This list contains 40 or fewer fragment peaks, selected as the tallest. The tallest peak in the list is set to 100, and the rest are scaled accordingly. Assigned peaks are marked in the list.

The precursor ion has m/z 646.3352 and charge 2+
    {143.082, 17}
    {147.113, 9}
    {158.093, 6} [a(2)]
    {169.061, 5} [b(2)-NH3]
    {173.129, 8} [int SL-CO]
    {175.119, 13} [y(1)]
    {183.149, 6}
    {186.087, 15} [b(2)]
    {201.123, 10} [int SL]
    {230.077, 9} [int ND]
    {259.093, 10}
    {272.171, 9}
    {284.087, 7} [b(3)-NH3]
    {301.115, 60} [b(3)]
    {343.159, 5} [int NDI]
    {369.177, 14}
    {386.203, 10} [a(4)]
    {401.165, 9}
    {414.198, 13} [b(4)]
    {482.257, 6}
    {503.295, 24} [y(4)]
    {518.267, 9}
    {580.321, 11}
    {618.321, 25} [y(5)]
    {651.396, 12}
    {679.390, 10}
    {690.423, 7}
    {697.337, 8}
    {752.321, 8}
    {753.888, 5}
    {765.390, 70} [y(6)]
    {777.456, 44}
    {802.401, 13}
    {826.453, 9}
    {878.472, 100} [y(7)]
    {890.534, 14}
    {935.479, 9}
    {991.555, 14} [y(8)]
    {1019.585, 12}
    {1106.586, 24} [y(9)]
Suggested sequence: ANDILFDSLQR
Assignment confidence: confident, 99%
Mods: none
Elemental formula: C56H90N16O19
Theoretical neutral mass: 1290.6568 Da
Precursor error: -0.7 ppm
Share of listed intensity explained: 62%
Source protein: SUPPRESSOR-OF-WHITE-APRICOT/SURP RNA-binding domain containing protein 1 (SWAP1, O49570)
Neutral mass: 1290.656 Da
Termini: one end was not made by the enzyme
Stretches of unproven order: A1-N2, S8-Q10

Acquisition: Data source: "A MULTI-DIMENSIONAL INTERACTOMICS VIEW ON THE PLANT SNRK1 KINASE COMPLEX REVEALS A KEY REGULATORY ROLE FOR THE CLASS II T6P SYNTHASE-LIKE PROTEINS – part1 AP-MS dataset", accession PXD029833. Organism(s): Arabidopsis thaliana. The enzyme used for digestion was trypsin.